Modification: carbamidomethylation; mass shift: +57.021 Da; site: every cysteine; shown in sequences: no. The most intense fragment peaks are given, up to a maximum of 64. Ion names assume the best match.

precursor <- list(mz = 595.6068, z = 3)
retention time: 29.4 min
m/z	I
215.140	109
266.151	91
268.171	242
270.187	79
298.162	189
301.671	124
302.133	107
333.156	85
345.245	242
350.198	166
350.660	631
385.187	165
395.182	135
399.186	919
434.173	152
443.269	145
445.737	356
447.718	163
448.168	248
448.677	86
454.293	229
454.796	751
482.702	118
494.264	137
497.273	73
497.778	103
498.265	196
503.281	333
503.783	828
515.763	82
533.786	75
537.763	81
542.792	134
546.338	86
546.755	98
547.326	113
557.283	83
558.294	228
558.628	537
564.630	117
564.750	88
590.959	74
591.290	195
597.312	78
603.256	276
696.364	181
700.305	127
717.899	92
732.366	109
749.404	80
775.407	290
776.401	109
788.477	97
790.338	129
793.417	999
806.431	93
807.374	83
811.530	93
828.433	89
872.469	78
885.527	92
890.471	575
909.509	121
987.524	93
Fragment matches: [(268.171, "y2"), (270.187, "b2"), (298.162, "y5(2+)"), (302.133, "b5-H3PO4(2+)"), (350.660, "b6-H3PO4(2+)"), (399.186, "b7-H3PO4(2+)"), (445.737, "y8(2+)"), (447.718, "b8-H3PO4(2+)"), (494.264, "y9(2+)"), (498.265, "y4"), (533.786, "y10-H2O(2+)"), (542.792, "y10(2+)"), (603.256, "b5-H3PO4"), (696.364, "y6"), (775.407, "y7-H2O"), (793.417, "y7"), (890.471, "y8"), (987.524, "y9")]
Best match: K[Label:2H(4)]HS[Phospho]PS[Phospho]PPPPTPTESR[Label:13C(6)]
Confidence: 0.99
Modifications: a SILAC label on K1, phosphorylation on S3, phosphorylation on S5 and a heavy SILAC label on R15 | Formula: C64[13C]6H109[2H]4N21O29P2 | Calculated mass: 1783.7941 Da | Precursor error: +2.5 ppm | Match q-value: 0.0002 | Species: Homo sapiens | Observed mass: 1783.799 Da | Order not fixed by the main ion series: K1-H2, S3-S5, T12-E13, S14-R15

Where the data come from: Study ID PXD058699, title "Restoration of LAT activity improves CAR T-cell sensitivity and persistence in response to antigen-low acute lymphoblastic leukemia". The sample was obtained from Homo sapiens. Sample conditions: strain: Jurkat (CD22BBz CAR clone) co-incubated with NALM6; material: cells; time: 15 min co-incubation; extract: phosphopeptides (TiO2 and Fe-NTA enrichment); fraction: high pH fraction 11. Digestion enzyme: trypsin. Mass spectrometer: Q Exactive HF-X. Fragmentation method: HCD.